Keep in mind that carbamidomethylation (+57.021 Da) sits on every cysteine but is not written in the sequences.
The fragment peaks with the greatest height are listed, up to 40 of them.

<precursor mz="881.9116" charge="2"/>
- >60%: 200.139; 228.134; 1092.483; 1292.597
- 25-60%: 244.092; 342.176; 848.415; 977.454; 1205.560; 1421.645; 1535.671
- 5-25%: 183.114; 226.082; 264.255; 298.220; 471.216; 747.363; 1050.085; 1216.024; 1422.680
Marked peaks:
747.363 y6
848.415 y7 +T
977.454 y8 +E
1092.483 y9 +D
1205.560 y10 +I
1292.597 y11 +S
1421.645 y12 +E
1535.671 y13 +N
228.134 b2 +NL
342.176 b3 +N
471.216 b4 +E
200.139 a2
226.082 NE-H2O internal
244.092 NE internal
Candidate: NLNESIDETNEQQTK
Conf.: confident
Also possible: none in contention
Modified residues: none
Molecular formula: C70H115N21O32
Calculated monoisotopic mass: 1761.8017 Da

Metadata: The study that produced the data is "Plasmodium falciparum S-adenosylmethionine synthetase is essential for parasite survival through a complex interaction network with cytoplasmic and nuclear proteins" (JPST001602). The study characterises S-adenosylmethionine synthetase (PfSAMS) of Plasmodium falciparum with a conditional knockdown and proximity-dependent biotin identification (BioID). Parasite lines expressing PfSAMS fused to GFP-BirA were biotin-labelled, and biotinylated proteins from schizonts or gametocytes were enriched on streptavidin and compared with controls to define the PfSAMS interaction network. Biotin labelling (50 µM); streptavidin bead enrichment; SP3 tryptic digestion; nanoLC on HSS-T3 C18 with a 40-min gradient; Orbitrap Exploris 480 positive-mode DDA Top10; label-free quantification in MaxQuant; three technical replicates. Sample details: organism: Plasmodium falciparum; strain: NF54; extract: streptavidin pull-down of biotinylated proteins; method: nanoLC-MS/MS Orbitrap Exploris 480 DDA positive mode. enzyme=trypsin. The technique used to fragment the peptides was HCD.